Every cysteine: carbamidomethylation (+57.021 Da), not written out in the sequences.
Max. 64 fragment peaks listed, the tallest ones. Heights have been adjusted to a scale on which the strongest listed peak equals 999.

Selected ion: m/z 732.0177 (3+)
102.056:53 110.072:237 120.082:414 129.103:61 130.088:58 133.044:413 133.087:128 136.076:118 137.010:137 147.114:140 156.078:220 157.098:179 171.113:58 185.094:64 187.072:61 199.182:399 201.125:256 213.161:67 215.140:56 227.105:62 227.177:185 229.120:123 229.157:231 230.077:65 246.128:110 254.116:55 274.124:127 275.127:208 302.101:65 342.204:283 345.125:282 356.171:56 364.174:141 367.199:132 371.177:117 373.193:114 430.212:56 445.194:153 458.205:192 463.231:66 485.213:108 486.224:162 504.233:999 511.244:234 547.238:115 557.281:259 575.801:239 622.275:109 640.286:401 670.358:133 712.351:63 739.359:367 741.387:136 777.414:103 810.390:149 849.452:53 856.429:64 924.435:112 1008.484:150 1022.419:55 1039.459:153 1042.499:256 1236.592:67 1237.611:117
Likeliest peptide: SPCIVLADADLDNAVEFAHH
Certainty: 99%
Alternative assignments: n/a
Mods: only the fixed ones | Formula: C95H144N26O32S | Error: +6.9 ppm | Intensity explained: 51% | Backbone bonds with an ion: 16 of 19 | From protein: Aldehyde dehydrogenase 1A1 (ALDH1A1, P00352) | Location: 274-293 | Protein's organism: Homo sapiens | Measured neutral mass: 2193.031 Da | Stretches of unproven order: S1-P2, A9-D10, A18-H19
Assignments: 156.078: y1 +H, 364.174: y3 +AH, 511.244: y4 +F, 640.286: y5 +E, 739.359: y6 +V, 810.390: y7 +A, 924.435: y8 +N, 1039.459: y9 +D, 185.094: b2 +SP, 345.125: b3 +C, 458.205: b4 +I, 557.281: b5 +V, 670.358: b6 +L, 741.387: b7 +A, 856.429: b8 +D, 1042.499: b10 +AD, 275.127: y2-H2O, 622.275: y5-H2O, 1022.419: y9-NH3, 157.098: a2, 430.212: a4, 302.101: int(DAD), 356.171: int(FAH), 371.177: int(PCI), 373.193: int(CIV), 485.213: int(EFAH), 102.056: immonium E, 110.072: immonium H, 120.082: immonium F, 133.044: immonium C(cam)

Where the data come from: The sample was prepared from Homo sapiens. Sample details: method: Q Exactive, LC-MS/MS. Fragment ions were generated by HCD.